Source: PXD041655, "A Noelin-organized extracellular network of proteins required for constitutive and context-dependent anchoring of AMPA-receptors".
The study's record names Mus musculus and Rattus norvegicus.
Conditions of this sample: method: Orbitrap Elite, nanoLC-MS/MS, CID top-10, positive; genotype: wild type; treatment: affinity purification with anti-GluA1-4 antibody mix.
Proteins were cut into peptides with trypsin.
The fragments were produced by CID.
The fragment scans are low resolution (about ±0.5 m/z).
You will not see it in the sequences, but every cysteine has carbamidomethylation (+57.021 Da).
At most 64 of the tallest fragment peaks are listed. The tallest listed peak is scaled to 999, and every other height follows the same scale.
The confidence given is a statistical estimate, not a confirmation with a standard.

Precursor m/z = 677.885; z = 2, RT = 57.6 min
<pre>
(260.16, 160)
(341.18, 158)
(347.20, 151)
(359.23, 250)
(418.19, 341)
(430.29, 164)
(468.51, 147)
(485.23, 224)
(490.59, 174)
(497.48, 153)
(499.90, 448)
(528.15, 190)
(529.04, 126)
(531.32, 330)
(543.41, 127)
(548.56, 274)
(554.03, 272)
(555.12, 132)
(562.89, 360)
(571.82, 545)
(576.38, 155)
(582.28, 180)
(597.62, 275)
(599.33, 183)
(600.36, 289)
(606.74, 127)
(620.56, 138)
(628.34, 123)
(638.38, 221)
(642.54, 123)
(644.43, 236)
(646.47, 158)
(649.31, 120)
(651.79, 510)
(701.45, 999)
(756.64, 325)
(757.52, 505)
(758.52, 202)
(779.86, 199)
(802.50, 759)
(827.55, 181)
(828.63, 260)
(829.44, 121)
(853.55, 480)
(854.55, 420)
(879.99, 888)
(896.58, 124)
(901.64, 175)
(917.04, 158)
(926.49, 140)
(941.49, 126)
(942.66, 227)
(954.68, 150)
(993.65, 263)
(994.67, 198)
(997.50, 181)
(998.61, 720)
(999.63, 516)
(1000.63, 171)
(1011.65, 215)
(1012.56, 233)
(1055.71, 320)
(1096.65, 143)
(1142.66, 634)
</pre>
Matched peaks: [(260.16, "y2"), (359.23, "y3"), (430.29, "y4"), (543.41, "y5"), (756.64, "y7"), (827.55, "y8"), (941.49, "y9"), (998.61, "y10"), (499.90, "y10(2+)"), (528.15, "b6"), (599.33, "b7"), (341.18, "y3-18"), (582.28, "b7-17"), (999.63, "y10 iso1")]
Assignment: GS(+27.99)ALGNAVNLAVLK (unlikely)